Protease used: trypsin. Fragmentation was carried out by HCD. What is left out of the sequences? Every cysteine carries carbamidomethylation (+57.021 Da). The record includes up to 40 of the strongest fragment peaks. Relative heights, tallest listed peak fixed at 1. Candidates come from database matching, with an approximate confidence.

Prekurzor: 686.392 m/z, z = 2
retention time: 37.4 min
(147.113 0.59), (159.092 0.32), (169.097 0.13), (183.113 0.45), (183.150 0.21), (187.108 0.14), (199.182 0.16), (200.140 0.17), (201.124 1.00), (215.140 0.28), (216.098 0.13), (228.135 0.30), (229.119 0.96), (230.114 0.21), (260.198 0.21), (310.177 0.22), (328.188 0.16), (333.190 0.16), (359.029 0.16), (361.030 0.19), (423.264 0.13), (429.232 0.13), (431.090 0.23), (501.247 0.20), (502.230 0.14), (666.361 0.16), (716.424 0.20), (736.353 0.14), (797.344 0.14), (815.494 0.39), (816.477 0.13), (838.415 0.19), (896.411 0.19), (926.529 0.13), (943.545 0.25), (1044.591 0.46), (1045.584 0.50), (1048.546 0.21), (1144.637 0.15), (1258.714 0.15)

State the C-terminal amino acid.
Lysine [K].

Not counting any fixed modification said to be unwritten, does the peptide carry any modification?
The answer is no.

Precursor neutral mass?
1370.769 Da, the result of (m/z minus 1.00728) times 2.

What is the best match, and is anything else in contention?
IDVTQVDDLILK
Confidence in the match: 0.99
Other contenders: none

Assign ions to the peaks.
147.113 = y(1); 200.140 = int(QV-CO); 201.124 = a(2); 228.135 = int(QV); 229.119 = b(2); 230.114 = int(TQ); 260.198 = y(2); 310.177 = b(3)-H2O; 328.188 = b(3); 429.232 = b(4); 716.424 = y(6); 815.494 = y(7); 926.529 = y(8)-NH3; 943.545 = y(8); 1044.591 = y(9)
Probable second peptide in the scan: VSCAQHNVLPIGLFDQMK [z=3] - 187.108 = b(2); 797.344 = b(7); 838.415 = y(7); 896.411 = b(8); 1048.546 = y(9)